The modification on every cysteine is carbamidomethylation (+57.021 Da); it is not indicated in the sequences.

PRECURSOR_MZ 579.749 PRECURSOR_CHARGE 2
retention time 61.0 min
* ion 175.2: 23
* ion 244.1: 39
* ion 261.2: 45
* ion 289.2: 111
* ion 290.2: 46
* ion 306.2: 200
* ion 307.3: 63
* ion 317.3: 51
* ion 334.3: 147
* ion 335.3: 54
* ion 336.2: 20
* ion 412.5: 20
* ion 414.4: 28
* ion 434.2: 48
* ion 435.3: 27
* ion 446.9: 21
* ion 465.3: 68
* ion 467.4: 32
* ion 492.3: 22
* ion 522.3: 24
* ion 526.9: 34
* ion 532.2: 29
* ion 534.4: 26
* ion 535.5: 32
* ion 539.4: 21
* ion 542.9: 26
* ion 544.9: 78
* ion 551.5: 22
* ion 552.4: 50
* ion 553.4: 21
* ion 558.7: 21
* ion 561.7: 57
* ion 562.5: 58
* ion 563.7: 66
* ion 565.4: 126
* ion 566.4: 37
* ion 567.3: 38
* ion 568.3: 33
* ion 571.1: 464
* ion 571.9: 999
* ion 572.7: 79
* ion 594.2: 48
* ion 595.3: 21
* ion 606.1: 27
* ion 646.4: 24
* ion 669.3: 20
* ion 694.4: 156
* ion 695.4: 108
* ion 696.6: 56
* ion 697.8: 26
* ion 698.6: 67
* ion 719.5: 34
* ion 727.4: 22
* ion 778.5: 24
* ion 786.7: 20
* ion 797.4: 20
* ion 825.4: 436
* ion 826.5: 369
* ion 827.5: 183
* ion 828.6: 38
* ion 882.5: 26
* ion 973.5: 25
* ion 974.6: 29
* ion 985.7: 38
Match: WFMEMCVR (confident, 99%)
PTMs: only the fixed ones
Elemental formula: C51H75N13O12S3
Theoretical neutral mass: 1157.4820 Da
Intensity explained: 33%
Bonds covered: 5 of 7
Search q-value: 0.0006
From protein: Phosphatidylinositol 4-kinase alpha (Pi4ka, E9Q3L2)
Organism: Mus musculus
Observed mass: 1157.483 Da
Order not fixed by the main ion series: W1-F2, C6-V7
Fragment ions: 571.1 -> prec-H2O^2+, 825.4 -> y(6), 306.2 -> a(2), 694.4 -> y(5), 334.3 -> b(2), 565.4 -> y(4), 465.3 -> b(3), 434.2 -> y(3), 594.2 -> b(4), 175.2 -> y(1), 595.3 -> b(4) isotope

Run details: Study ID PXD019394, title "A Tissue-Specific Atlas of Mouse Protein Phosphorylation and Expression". Taxon: Mus musculus. Tissue protein extracts separated by SDS-PAGE (65 µg), gel slices digested in-gel with trypsin; phosphopeptides enriched by SCX fractionation and IMAC; LC-MS/MS on LTQ-Velos-Orbitrap. Sample conditions: run type: fraction series; material: brain; extract: whole proteome, in-gel tryptic digest; fraction: 3. The proteins were cleaved with trypsin. Fragmented by CID. MS2 resolution: low (0.5 m/z tolerance).